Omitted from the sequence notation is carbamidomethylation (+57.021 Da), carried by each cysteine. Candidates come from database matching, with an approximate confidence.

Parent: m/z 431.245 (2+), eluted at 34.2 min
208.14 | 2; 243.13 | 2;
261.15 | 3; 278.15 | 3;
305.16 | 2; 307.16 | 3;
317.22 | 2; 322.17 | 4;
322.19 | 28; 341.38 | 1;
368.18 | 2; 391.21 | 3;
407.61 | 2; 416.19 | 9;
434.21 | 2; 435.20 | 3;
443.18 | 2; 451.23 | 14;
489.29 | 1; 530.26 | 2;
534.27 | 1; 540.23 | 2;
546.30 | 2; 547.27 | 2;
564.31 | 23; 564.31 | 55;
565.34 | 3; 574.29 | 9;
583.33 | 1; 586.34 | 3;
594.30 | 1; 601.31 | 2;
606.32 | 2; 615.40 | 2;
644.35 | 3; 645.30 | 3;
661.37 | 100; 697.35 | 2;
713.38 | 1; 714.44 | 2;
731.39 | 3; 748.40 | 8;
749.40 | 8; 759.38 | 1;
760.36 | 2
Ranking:
1) LSPLEFR - 0.99
Mods: none; Elemental formula: C40H64N10O11; Backbone bonds with an ion: 5 of 6; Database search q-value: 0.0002; Organism: Caulobacter vibrioides; Measured neutral mass: 860.475 Da
Peak labels:
208.14 | 2 "?"; 243.13 | 2 "?";
261.15 | 3 "?"; 278.15 | 3 "?";
305.16 | 2 "y(2)-NH3"; 307.16 | 3 "?";
317.22 | 2 "?"; 322.17 | 4 "?";
322.19 | 28 "y(2)"; 341.38 | 1 "?";
368.18 | 2 "?"; 391.21 | 3 "?";
407.61 | 2 "?"; 416.19 | 9 "?";
434.21 | 2 "y(3)-NH3"; 435.20 | 3 "?";
443.18 | 2 "?"; 451.23 | 14 "y(3)";
489.29 | 1 "?"; 530.26 | 2 "?";
534.27 | 1 "?"; 540.23 | 2 "?";
546.30 | 2 "y(4)-H2O"; 547.27 | 2 "?";
564.31 | 23 "?"; 564.31 | 55 "y(4)";
565.34 | 3 "?"; 574.29 | 9 "?";
583.33 | 1 "?"; 586.34 | 3 "?";
594.30 | 1 "?"; 601.31 | 2 "?";
606.32 | 2 "?"; 615.40 | 2 "?";
644.35 | 3 "y(5)-NH3"; 645.30 | 3 "?";
661.37 | 100 "y(5)"; 697.35 | 2 "?";
713.38 | 1 "?"; 714.44 | 2 "?";
731.39 | 3 "?"; 748.40 | 8 "y(6)";
749.40 | 8 "?"; 759.38 | 1 "?";
760.36 | 2 "?"

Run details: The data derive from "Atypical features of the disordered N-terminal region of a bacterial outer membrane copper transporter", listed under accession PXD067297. The biological material was derived from Caulobacter vibrioides NA1000. Sample conditions: strain: NA1000; medium: PYE. The sample was digested using trypsin. Instrument of acquisition: timsTOF Pro.